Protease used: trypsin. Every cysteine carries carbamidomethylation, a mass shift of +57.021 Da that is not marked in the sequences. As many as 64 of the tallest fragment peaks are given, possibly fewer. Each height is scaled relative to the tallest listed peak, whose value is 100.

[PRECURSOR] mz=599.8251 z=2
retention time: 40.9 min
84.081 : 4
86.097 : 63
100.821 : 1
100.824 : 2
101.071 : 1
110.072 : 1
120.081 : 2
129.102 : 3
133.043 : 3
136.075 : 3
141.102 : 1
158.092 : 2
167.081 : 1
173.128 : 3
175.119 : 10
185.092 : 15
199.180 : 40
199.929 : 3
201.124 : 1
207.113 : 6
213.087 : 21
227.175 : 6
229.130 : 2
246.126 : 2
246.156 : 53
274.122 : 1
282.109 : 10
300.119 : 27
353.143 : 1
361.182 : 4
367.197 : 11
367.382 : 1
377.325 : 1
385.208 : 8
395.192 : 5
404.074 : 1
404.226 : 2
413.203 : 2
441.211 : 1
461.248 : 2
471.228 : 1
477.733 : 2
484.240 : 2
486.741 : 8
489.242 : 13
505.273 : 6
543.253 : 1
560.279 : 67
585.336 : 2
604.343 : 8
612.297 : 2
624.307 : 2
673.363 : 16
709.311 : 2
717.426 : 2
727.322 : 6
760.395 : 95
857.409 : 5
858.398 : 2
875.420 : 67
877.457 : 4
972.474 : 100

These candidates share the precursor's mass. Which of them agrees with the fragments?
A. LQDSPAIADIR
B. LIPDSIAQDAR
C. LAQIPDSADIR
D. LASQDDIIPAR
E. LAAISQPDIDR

Option: B; peptide: LIPDSIAQDAR. Per candidate, the matched b and y ions number 2 for A, 11 for B, 1 for C, 2 for D and 1 for E.

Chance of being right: 0.99
Peak identities: 972.474 = y9, 760.395 = y7, 875.420 = y8, 560.279 = y5, 86.097 = Imm-L/I, 246.156 = y2, 199.180 = a2, 300.119 = internal-PDS, 213.087 = internal-PD, 673.363 = y6, 185.092 = internal-PD-28, 489.242 = y4, 175.119 = y1, 282.109 = internal-PDS-18, 486.741 = y9^2, 227.175 = b2, 857.409 = y8-18, 361.182 = y3, 173.128 = internal-SI-28, 413.203 = internal-IPDS, 612.297 = internal-PDSIAQ, 229.130 = y2-17, 477.733 = y9-18^2, 858.398 = y8-17, 484.240 = internal-PDSIA, 158.092 = y1-17, 101.071 = Imm-Q, 543.253 = y5-17, 201.124 = internal-SI, 471.228 = y4-18